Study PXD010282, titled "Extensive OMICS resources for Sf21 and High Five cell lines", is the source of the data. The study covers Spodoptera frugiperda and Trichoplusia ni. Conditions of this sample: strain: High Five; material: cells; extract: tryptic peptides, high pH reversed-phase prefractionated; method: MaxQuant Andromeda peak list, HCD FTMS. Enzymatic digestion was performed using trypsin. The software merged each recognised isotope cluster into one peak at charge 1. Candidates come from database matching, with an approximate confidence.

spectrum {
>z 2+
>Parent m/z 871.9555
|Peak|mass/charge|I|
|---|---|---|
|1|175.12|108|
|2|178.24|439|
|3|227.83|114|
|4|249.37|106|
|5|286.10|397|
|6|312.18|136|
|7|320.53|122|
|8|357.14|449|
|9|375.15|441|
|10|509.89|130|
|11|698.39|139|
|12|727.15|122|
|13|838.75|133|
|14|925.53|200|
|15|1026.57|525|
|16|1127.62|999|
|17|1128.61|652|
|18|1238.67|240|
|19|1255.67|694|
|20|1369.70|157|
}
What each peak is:
175.12  y1 +R
312.18  y2 +H
698.39  y6
925.53  y8 +NL
1026.57  y9 +T
1127.62  y10 +T
1255.67  y11 +Q
375.15  b4
1238.67  y11-NH3
286.10  b3-H2O
357.14  b4-H2O
Ranked matches:
* DSTALQTTNLLTATHR	very high
Monoisotopic mass: 1741.8959 Da | Precursor mass error: +0.3 ppm | Intensity explained: 69% | Cleavages seen: 8 of 15 | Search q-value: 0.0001 | Observed mass: 1741.896 Da | Order taken from the database: D1-A4, N9-L10, L11-T14